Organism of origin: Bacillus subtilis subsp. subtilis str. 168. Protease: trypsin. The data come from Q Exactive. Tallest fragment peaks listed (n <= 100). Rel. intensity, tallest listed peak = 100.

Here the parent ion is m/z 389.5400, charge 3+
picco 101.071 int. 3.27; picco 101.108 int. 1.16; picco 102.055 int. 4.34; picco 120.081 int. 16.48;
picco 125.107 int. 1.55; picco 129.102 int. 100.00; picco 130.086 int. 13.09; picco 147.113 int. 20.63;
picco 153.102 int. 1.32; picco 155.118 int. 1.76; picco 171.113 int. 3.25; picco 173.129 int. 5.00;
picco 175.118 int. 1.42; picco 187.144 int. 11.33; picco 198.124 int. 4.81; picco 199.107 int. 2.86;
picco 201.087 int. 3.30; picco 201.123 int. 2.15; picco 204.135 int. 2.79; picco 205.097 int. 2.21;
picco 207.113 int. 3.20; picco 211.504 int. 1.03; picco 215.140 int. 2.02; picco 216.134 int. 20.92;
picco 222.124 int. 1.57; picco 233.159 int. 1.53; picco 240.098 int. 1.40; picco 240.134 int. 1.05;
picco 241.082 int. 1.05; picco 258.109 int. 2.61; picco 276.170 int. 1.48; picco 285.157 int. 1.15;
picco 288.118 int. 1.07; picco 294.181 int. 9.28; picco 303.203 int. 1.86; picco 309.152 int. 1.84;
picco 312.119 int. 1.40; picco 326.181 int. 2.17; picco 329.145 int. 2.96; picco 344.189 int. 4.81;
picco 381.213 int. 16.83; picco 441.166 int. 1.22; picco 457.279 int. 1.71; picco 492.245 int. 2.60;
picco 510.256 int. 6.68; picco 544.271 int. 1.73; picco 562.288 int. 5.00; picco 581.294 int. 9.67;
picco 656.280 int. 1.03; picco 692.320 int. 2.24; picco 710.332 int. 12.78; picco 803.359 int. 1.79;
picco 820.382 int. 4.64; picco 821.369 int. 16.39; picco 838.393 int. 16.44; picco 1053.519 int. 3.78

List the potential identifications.
LSKQEAESFK, probability 0.99

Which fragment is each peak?
147.11 (y1); 294.18 (y2); 381.21 (y3); 510.26 (y4); 581.29 (y5); 710.33 (y6); 838.39 (y7); 1053.52 (y9); 201.12 (b2); 457.28 (b4); 129.10 (y1-H2O); 130.09 (y1-NH3); 276.17 (y2-H2O); 492.25 (y4-H2O); 692.32 (y6-H2O); 820.38 (y7-H2O); 821.37 (y7-NH3); 173.13 (a2); 198.12 (internal SK-H2O); 201.09 (internal EA); 216.13 (internal SK); 240.10 (internal QE-H2O); 258.11 (internal QE); 288.12 (internal AES); 329.15 (internal QEA); 101.07 (immonium Q); 101.11 (immonium K); 102.06 (immonium E); 120.08 (immonium F)

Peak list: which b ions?
b2 and b4.